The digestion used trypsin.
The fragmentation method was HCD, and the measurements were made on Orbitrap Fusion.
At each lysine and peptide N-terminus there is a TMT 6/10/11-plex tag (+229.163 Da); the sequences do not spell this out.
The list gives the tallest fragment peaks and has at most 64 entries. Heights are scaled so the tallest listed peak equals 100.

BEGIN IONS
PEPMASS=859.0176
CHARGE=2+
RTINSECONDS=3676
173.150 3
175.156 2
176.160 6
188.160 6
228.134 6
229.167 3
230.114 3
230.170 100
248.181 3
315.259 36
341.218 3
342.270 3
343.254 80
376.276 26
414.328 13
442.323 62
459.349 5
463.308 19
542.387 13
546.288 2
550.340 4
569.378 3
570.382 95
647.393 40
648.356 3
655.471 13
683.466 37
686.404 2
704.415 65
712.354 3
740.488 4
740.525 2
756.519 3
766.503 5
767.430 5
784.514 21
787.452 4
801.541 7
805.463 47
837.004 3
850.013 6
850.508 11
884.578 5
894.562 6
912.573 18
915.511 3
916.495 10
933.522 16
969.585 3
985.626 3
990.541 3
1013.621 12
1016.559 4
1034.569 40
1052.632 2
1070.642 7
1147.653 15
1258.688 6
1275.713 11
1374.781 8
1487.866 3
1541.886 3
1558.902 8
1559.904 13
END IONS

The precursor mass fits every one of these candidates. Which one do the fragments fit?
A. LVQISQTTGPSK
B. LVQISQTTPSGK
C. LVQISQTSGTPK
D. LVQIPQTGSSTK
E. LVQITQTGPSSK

E, which is LVQITQTGPSSK. Matched ions (b and y): 10 for A, 9 for B, 9 for C, 9 for D and 19 for E.

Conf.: 99%
Ions assigned:
m/z 376.276: y(1)
m/z 463.308: y(2)
m/z 550.340: y(3)
m/z 647.393: y(4)
m/z 704.415: y(5)
m/z 805.463: y(6)
m/z 933.522: y(7)
m/z 1034.569: y(8)
m/z 1147.653: y(9)
m/z 1275.713: y(10)
m/z 1374.781: y(11)
m/z 343.254: b(1)
m/z 442.323: b(2)
m/z 570.382: b(3)
m/z 683.466: b(4)
m/z 784.514: b(5)
m/z 912.573: b(6)
m/z 1013.621: b(7)
m/z 1070.642: b(8)
m/z 686.404: y(5)-H2O
m/z 787.452: y(6)-H2O
m/z 915.511: y(7)-H2O
m/z 916.495: y(7)-NH3
m/z 1016.559: y(8)-H2O
m/z 1258.688: y(10)-NH3
m/z 766.503: b(5)-H2O
m/z 894.562: b(6)-H2O
m/z 1052.632: b(8)-H2O
m/z 315.259: a(1)
m/z 414.328: a(2)
m/z 542.387: a(3)
m/z 655.471: a(4)
m/z 756.519: a(5)
m/z 884.578: a(6)
m/z 985.626: a(7)
m/z 850.013: parent-H2O 2+
m/z 850.508: parent-NH3 2+
m/z 228.134: int(VQ)
m/z 230.114: int(TQ)
m/z 341.218: int(VQI)
m/z 230.170: whole tag